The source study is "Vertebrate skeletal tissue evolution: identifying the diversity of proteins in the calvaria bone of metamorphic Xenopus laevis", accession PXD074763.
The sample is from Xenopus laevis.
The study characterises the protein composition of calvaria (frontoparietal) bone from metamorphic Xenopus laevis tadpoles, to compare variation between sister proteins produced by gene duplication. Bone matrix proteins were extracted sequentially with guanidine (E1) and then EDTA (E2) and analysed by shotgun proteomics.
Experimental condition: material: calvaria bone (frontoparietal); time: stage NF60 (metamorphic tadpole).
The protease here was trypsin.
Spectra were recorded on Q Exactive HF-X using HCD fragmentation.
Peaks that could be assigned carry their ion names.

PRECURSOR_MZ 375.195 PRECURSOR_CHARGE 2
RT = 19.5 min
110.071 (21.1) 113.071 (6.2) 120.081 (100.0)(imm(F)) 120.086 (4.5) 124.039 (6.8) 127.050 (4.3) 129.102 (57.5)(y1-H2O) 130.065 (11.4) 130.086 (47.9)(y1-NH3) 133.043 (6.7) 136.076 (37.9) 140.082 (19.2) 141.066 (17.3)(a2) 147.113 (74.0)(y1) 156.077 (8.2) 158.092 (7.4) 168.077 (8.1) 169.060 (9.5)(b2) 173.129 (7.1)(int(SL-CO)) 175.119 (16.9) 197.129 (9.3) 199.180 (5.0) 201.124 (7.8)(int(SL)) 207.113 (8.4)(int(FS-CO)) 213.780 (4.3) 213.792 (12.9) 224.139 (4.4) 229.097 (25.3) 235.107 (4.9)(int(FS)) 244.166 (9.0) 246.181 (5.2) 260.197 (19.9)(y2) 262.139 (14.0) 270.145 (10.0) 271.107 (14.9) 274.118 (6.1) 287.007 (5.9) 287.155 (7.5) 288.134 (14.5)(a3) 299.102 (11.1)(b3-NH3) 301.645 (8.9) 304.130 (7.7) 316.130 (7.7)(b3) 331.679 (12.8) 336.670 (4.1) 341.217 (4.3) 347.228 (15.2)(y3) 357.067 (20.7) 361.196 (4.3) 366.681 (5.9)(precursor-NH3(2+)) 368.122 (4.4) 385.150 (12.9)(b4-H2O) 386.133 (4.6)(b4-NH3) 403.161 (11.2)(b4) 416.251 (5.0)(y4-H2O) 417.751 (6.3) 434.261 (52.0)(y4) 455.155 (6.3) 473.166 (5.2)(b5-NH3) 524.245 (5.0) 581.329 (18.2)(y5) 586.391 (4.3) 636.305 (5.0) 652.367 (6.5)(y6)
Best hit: N[Ammonia-loss]AFSSLK
Assignment confidence: 90%
Cleavages seen: 6 of 6
Neutral mass: 748.375 Da